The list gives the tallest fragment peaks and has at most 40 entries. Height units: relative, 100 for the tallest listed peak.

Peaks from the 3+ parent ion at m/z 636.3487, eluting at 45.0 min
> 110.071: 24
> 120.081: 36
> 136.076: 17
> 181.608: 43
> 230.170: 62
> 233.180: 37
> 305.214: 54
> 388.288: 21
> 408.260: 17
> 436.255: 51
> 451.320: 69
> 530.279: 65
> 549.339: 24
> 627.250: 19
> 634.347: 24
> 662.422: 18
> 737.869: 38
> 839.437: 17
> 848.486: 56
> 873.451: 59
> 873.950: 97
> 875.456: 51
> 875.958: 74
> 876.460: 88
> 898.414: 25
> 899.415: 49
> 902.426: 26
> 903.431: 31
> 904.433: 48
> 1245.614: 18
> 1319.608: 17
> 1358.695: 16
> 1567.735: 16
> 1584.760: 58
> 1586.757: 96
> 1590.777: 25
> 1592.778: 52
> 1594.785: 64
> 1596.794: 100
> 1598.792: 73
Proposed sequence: none found

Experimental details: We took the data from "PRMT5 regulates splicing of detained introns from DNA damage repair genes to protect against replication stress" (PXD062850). Sample species: Homo sapiens. Conditions of this sample: material: Merkel cell carcinoma cells. Peptides were produced with trypsin as the protease. Recorded with HCD fragmentation (instrument: Orbitrap Eclipse).